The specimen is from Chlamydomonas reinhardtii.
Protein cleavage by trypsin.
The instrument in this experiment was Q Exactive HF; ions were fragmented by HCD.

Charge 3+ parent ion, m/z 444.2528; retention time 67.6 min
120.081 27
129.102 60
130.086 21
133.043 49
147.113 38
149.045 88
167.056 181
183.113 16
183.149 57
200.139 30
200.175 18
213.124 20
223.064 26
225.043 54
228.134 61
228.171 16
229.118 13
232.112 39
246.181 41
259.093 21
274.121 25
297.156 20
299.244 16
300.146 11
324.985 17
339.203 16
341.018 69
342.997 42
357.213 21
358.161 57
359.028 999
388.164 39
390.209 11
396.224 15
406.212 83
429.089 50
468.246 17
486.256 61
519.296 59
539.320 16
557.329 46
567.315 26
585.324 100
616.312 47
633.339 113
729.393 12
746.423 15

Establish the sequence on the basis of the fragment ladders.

Precursor neutral mass is 1329.737 Da (m/z 444.2528, charge state 3+).

We read the y series from the C-terminus, starting from water plus a proton (19.018):
y1 147.113: +128.095 = K
y2 246.181: +99.068 = V
y3 406.212: +160.031 = C(+57.02)
y4 519.296: +113.084 = L/I
y5 633.339: +114.043 = N
y6 746.423: +113.084 = L/I
The last y ion falls 584.32 short of MH+, which corresponds to a stretch that the mass alone does not identify

b ladder as read from the N-terminus, with a proton (1.007) as the base:
b2 228.171: +227.164 = a mass that would fit K + V
b3 357.213: +129.042 = E
b4 486.256: +129.043 = E
b5 585.324: +99.068 = V

Sequence with mass gaps: [227.164 Da]EEVLNLC(cam)VK. Read L as L or I.

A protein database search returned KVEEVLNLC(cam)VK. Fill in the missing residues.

227.164 Da is KV, whose residues add up to 227.163.
Its calculated mass is 1329.733 Da, and the precursor gives 1329.737.

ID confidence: 99%
Assigned peaks: 147.113 -> y1, 246.181 -> y2, 406.212 -> y3, 519.296 -> y4, 633.339 -> y5, 746.423 -> y6, 228.171 -> b2, 357.213 -> b3, 486.256 -> b4, 585.324 -> b5, 129.102 -> y1-H2O, 130.086 -> y1-NH3, 616.312 -> y5-NH3, 729.393 -> y6-NH3, 339.203 -> b3-H2O, 468.246 -> b4-H2O, 567.315 -> b5-H2O, 200.175 -> a2, 557.329 -> a5, 358.161 -> int. VEE, 388.164 -> int. NLC(cam), 133.043 -> imm. C(cam)